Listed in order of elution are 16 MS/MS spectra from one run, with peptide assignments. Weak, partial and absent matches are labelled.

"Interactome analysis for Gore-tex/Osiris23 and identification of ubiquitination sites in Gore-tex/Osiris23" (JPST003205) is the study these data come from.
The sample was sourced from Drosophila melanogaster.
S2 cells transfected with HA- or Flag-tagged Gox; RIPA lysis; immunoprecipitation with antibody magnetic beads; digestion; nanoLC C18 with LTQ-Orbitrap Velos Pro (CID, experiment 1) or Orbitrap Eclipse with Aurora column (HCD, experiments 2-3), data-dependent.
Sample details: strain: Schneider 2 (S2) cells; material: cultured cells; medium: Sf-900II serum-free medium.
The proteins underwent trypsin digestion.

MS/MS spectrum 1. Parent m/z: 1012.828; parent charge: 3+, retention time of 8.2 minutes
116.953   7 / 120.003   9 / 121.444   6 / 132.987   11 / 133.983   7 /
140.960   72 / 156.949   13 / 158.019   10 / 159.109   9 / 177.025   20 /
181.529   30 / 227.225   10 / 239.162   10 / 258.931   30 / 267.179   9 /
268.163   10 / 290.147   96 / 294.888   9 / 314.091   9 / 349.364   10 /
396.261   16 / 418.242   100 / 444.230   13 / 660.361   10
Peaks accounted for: nothing assigned
Sequences that fit: unknown

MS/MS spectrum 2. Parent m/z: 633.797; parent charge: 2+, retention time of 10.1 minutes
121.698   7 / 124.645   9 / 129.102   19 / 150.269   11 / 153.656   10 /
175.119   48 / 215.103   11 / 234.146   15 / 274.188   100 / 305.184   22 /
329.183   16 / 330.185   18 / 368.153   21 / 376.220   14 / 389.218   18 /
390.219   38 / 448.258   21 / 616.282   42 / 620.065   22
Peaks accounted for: nothing assigned
Sequences that fit: no reliable match

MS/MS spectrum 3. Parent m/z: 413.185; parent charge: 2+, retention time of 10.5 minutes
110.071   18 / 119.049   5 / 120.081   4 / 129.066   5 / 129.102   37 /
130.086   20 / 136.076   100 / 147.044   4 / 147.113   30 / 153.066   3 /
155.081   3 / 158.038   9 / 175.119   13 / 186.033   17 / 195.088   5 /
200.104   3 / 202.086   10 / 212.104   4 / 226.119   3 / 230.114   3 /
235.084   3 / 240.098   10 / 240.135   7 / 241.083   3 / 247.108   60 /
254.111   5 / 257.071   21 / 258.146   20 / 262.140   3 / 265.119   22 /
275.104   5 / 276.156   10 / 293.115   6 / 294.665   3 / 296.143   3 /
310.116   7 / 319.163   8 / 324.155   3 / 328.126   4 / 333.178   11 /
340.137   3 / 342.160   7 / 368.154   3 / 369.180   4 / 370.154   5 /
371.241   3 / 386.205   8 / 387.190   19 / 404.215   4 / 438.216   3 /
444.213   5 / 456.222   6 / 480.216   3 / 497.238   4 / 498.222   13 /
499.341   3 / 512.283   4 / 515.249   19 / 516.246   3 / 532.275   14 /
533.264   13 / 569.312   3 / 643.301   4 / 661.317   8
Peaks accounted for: nothing assigned
Sequences that fit: not identified

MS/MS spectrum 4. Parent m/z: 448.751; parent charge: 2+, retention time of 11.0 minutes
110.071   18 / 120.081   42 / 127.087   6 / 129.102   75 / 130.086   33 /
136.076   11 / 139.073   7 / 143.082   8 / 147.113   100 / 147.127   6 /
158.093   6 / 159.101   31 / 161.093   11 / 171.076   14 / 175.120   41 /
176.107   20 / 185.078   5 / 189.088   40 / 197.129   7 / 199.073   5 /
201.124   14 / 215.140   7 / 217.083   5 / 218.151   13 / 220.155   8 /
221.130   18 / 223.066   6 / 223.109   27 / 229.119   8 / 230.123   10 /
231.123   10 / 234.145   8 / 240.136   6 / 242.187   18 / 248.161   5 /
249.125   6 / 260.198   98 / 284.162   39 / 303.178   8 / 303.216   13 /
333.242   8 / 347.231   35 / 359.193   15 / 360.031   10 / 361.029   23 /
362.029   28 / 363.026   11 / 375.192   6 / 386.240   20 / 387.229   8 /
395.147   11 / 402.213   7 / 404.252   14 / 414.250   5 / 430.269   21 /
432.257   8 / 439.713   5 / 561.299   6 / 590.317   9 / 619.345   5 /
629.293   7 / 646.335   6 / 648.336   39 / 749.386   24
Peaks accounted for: nothing assigned
Sequences that fit: no peptide assigned

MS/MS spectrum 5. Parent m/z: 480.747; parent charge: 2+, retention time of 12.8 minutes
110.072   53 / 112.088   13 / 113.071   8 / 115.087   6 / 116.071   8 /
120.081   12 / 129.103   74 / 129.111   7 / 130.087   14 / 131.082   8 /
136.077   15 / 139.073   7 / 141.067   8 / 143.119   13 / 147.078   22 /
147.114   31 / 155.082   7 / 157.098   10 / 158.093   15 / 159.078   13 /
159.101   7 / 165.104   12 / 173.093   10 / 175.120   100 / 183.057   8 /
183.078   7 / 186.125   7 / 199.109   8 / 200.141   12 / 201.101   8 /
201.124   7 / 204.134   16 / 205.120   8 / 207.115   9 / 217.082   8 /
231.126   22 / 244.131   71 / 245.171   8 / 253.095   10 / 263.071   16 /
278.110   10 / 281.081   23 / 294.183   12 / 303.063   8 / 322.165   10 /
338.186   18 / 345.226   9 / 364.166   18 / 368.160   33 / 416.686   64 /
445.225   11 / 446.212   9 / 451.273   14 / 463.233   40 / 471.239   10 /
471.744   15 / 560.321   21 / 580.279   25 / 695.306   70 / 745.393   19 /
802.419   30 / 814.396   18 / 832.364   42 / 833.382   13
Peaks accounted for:
ion	m/z
y1	175.120
y8	802.419
y5	560.321
y7	745.393
y1-NH3	158.093
prec-H2O 2+	471.744
imm R-NH3	112.088
b2	159.078
y3	345.226
b2-H2O	141.067
a2	131.082
Sequences that fit:
1. GTGGQSQGLR: 0.75
2. anything else: 0.25

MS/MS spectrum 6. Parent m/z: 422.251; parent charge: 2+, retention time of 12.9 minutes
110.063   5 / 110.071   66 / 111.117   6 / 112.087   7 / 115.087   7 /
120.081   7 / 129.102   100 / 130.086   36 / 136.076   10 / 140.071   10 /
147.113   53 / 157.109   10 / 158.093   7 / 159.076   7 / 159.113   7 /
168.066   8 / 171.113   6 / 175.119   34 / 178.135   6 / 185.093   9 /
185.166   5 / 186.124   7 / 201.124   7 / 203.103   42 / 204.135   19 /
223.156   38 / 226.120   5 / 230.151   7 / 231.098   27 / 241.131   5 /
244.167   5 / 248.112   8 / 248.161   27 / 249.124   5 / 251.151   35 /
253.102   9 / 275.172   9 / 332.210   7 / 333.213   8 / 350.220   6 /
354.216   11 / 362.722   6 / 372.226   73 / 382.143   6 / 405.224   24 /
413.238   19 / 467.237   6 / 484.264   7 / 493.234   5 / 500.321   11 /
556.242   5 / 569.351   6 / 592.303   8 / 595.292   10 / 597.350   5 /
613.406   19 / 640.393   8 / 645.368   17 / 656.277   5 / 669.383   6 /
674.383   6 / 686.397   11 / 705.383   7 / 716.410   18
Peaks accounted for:
ion	m/z
y1-H2O	129.102
y4	372.226
y1	147.113
a2	203.103
y1-NH3	130.086
b2	231.098
y2	204.135
y6	613.406
y5	500.321
y4-H2O	354.216
y3	275.172
y2-H2O	186.124
y7-H2O 2+	362.722
int PAG	226.120
Sequences that fit:
1. TELKPAGK: 0.98

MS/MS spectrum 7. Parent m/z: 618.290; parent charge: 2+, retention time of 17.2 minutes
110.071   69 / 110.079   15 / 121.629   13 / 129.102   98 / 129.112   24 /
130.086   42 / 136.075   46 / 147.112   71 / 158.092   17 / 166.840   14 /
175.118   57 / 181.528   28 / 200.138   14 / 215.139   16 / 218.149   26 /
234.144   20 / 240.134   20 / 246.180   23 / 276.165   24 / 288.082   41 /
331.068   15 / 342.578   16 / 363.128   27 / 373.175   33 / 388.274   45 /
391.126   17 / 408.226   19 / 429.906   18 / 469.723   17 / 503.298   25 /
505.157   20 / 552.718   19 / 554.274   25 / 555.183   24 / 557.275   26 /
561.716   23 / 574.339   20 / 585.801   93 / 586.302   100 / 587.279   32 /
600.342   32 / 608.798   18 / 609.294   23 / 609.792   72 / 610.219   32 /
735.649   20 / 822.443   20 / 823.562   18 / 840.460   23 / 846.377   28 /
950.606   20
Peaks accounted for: nothing assigned
Sequences that fit: no confident match

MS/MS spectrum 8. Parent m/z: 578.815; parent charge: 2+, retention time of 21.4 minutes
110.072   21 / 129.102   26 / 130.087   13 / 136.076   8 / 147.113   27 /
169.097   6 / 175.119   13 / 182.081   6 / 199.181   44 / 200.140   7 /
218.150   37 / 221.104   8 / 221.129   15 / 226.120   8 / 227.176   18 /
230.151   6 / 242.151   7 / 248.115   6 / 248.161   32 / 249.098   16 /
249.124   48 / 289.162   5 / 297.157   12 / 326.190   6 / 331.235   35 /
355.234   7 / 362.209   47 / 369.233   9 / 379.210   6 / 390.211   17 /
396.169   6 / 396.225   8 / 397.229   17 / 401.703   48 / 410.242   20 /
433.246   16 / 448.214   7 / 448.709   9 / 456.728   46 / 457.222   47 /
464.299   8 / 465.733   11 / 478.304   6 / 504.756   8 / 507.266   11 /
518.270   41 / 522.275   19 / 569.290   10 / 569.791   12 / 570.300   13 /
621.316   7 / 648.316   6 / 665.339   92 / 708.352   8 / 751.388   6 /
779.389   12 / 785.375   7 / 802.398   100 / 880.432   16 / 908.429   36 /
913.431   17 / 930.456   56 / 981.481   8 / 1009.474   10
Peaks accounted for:
ion	m/z
y6	802.398
y5	665.339
y7	930.456
y6 2+	401.703
y7-NH3 2+	457.222
y7-H2O 2+	456.728
a2	199.181
y4	518.270
imm H	110.072
y8 2+	522.275
b2	227.176
y7-NH3	913.431
y3	390.211
y1	175.119
prec-NH3 2+	570.300
y7 2+	465.733
y6-NH3	785.375
int LQ	242.151
b3	355.234
int LQH	379.210
y5-NH3	648.316
y2	289.162
Sequences that fit:
1. LLQHFQTNR: 0.99
Likely interfering peptide: RFPGYSAETK (2+), giving y1 147.113, y2 248.161, b5 621.316, b6 708.352, b7 779.389, b8 908.429, b9 1009.474

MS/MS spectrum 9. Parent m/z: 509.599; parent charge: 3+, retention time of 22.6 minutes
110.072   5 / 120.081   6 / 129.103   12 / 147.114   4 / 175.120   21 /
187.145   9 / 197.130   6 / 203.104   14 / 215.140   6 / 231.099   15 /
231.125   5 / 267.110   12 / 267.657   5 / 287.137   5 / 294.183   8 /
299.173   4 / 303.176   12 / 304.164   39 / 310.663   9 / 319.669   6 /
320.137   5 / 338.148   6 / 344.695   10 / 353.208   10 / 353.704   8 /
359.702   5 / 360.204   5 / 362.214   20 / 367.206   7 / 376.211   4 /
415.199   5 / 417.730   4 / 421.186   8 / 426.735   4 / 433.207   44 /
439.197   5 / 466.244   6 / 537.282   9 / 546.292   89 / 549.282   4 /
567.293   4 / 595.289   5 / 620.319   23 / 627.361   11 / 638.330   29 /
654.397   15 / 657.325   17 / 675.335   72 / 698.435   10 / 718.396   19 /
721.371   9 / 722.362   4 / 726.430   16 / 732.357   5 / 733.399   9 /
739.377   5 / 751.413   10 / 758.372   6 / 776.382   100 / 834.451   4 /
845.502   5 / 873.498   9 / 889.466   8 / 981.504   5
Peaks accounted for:
ion	m/z
y6	776.382
y4	546.292
y5	675.335
y3	433.207
y2	304.164
b6	638.330
b6-H2O	620.319
y1	175.120
y5-H2O	657.325
int TE	231.099
int TE-CO	203.104
int HE	267.110
b7	751.413
b7-H2O	733.399
b6-H2O 2+	310.663
int TI-CO	187.145
b5	537.282
y7	889.466
b7-H2O 2+	367.206
b4	466.244
b6 2+	319.669
int TI-H2O	197.130
y6-H2O	758.372
int TI	215.140
int HEA	338.148
y3-H2O	415.199
y2-NH3	287.137
b9	981.504
imm H	110.072
int HEA-H2O	320.137
int HEAT	439.197
b8-H2O 2+	417.730
b8-H2O	834.451
b7 2+	376.211
b8 2+	426.735
Sequences that fit:
1. AKHEATITELEER: 0.98

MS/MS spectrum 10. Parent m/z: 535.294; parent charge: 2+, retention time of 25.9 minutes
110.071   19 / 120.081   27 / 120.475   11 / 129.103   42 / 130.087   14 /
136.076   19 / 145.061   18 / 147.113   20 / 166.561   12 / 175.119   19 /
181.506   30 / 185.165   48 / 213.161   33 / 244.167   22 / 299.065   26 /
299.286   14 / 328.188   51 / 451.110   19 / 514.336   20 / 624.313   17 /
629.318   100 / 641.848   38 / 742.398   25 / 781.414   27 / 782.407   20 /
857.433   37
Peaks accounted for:
ion	m/z
y5	629.318
b3	328.188
a2	185.165
y7	857.433
b2	213.161
y6	742.398
imm Y	136.076
imm H	110.071
y1	175.119
Sequences that fit:
1. LVDIPGHYR: 0.80
2. anything else: 0.20

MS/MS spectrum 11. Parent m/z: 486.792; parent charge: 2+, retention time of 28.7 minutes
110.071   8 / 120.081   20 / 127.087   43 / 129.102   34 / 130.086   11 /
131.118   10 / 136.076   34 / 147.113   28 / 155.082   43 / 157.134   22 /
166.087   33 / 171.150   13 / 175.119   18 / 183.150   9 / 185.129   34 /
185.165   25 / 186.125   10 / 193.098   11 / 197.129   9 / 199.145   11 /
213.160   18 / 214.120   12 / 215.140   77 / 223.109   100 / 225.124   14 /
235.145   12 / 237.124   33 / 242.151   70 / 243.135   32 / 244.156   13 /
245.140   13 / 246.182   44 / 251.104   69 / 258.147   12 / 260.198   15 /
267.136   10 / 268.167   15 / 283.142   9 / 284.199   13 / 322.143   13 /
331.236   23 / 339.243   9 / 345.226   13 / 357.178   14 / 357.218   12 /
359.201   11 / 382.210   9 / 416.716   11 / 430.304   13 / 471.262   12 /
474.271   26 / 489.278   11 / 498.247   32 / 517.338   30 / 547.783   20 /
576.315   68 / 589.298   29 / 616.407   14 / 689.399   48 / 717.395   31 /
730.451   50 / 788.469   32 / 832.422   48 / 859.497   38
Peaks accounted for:
ion	m/z
a2	215.140
y7	730.451
y8	859.497
y1-H2O	129.102
b2	243.135
y5	517.338
y1	147.113
y3	331.236
y2	260.198
y6	616.407
b3	357.178
b2-H2O	225.124
y4	430.304
int VAL	284.199
y7-NH3 2+	357.218
int SVA	258.147
y1-NH3	130.086
Sequences that fit:
1. LENVSVALK: 0.99
Likely interfering peptide: GPLVVYDKDEGLR (3+), giving b2 155.082, y1 175.119, b3 268.167, y3 345.226, y4 474.271, y5 589.298, y6 717.395, y7 832.422

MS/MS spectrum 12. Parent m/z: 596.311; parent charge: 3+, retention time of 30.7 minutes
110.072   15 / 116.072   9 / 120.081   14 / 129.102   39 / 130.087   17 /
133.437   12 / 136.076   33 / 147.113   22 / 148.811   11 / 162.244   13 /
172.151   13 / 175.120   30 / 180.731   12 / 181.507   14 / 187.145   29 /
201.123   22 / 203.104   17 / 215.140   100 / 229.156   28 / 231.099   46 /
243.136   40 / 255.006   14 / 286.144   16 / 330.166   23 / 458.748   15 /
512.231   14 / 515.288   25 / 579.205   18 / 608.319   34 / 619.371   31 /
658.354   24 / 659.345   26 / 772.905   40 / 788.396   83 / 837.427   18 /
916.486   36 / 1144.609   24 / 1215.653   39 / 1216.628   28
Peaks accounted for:
ion	m/z
a2	215.140
y6	788.396
int ET	231.099
y13 2+	772.905
b2	243.136
y10	1215.653
y7	916.486
y10 2+	608.319
y1	175.120
y5	659.345
y8 2+	515.288
y9	1144.609
int TEV	330.166
y14 2+	837.427
int ET-CO	203.104
int VAD	286.144
y7 2+	458.748
Sequences that fit:
1. IETEVADLKEQLNER: 0.99

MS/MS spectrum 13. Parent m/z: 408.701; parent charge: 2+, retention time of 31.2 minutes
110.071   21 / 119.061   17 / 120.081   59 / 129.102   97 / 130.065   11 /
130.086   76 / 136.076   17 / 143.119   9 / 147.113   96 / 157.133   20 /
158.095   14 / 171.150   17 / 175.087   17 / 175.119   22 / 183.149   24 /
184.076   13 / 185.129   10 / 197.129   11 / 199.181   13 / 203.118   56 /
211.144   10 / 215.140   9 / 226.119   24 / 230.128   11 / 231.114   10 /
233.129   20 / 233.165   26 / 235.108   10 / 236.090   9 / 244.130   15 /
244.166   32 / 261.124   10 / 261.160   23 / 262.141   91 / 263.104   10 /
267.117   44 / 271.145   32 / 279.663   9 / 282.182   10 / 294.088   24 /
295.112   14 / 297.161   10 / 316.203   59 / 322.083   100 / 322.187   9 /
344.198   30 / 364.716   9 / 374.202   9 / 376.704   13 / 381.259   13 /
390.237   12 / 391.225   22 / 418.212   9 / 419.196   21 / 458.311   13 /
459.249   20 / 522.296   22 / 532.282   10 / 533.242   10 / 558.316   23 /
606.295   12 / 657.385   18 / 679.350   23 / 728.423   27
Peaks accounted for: nothing assigned
Sequences that fit: no reliable match

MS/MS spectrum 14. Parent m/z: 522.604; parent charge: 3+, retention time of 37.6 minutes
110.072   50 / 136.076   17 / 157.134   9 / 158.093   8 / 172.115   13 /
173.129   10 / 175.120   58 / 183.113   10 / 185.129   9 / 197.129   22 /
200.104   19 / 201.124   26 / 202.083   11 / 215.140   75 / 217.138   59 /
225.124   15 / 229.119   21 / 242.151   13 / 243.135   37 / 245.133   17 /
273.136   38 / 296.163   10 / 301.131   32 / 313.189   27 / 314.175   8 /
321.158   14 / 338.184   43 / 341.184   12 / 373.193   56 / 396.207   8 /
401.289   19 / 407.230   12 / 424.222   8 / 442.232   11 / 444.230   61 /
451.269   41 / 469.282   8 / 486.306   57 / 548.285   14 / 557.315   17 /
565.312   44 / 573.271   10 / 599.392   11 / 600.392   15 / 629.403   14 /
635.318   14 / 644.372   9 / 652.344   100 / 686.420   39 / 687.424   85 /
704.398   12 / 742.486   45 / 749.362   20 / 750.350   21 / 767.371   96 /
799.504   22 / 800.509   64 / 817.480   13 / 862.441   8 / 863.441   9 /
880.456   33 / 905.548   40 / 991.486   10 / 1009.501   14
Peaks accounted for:
ion	m/z
y5	652.344
y6	767.371
int LE-CO	215.140
b4	444.230
a2	217.138
y1	175.120
b3	373.193
y4	565.312
y2	338.184
y3	451.269
int LE	243.135
y7	880.456
int IQA	313.189
int LD-CO	201.124
y6-NH3	750.350
int LD	229.119
y6-H2O	749.362
int QA	200.104
imm Y	136.076
b2	245.133
b5	557.315
int LE-H2O	225.124
y5-NH3	635.318
y8	1009.501
y2-NH3	321.158
y4-NH3	548.285
int IQ	242.151
int QALE	442.232
int SN	202.083
y8-H2O	991.486
int ALE-H2O	296.163
int AL	185.129
int AL-CO	157.134
int ALE	314.175
y1-NH3	158.093
y7-H2O	862.441
Sequences that fit:
1. MIQALELDSNLYR: 0.99

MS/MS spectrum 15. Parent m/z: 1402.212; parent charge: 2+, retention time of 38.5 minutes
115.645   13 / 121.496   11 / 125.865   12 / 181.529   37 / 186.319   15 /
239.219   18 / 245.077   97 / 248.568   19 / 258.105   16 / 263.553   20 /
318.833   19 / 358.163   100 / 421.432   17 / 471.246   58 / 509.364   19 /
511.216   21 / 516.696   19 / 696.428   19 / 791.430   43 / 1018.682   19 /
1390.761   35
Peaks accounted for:
ion	m/z
b3	358.163
b2	245.077
b4	471.246
y7	791.430
y14	1390.761
Sequences that fit:
1. DELIVEGNDIESVSGSAALIQQSTTVK: 0.60
2. anything else: 0.40

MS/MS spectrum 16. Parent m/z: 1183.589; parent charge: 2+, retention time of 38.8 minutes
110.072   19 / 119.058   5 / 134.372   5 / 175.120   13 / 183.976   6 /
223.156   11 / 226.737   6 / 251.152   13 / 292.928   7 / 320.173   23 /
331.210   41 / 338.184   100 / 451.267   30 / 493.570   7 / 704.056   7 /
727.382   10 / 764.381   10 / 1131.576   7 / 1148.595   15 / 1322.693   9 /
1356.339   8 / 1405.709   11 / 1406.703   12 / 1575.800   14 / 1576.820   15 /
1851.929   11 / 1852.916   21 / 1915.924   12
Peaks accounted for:
ion	m/z
b3	338.184
y3	331.210
b4	451.267
b3-H2O	320.173
imm H	110.072
y10	1148.595
y15-CH4SO	1575.800
y1	175.120
int LH	251.152
y13-CH4SO isotope	1406.703
y17	1915.924
y17-CH4SO	1851.929
int LH-CO	223.156
y13-CH4SO	1405.709
b6	727.382
y10-NH3	1131.576
Sequences that fit:
1. SLHIFEGIM(ox)SSPEISIYDGVR: 0.90